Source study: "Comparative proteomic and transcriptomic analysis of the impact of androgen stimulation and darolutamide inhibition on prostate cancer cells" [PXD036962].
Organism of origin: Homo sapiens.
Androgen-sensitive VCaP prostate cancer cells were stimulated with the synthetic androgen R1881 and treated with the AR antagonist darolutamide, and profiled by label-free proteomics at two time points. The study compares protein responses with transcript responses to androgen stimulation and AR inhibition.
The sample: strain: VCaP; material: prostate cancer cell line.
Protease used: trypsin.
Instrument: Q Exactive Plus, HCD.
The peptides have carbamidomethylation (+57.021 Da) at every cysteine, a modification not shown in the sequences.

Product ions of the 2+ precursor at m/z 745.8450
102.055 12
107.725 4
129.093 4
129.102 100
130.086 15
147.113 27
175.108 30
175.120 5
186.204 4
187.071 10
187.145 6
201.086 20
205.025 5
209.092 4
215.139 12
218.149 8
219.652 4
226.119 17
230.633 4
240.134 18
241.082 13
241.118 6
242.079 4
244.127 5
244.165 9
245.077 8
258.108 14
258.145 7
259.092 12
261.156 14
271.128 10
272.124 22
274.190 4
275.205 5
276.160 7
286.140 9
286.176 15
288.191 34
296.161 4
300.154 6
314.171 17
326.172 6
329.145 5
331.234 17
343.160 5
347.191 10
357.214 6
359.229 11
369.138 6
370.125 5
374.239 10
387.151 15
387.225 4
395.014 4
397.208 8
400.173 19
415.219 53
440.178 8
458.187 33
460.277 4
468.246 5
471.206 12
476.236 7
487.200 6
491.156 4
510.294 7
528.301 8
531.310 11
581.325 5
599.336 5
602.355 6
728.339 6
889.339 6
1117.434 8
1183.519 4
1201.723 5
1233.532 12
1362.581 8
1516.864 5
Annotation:
147.113: y(1) +K
261.156: y(2) +N
374.239: y(3) +L
602.355: y(5) +LD
1233.532: y(10)
1362.581: y(11) +E
258.145: b(2) +KE
889.339: b(7)
1117.434: b(9) +LD
129.102: y(1)-H2O
130.086: y(1)-NH3
244.127: y(2)-NH3
357.214: y(3)-NH3
240.134: b(2)-H2O
241.118: b(2)-NH3
102.055: immonium E
Proposed sequence: KEEEDEELDLNK
Chance of being right: 0.99
Not ruled out: none
Elemental formula: C61H99N15O28 | Monoisotopic mass: 1489.6784 Da | Precursor error: -2.0 ppm | Backbone bonds with an ion: 6 of 11 | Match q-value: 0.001 | Protein: Wings apart-like protein homolog (WAPL, Q7Z5K2) | Position in protein: 1096-1107 | Precursor neutral mass: 1489.675 Da | Order taken from the database: E3-E7, L8-D9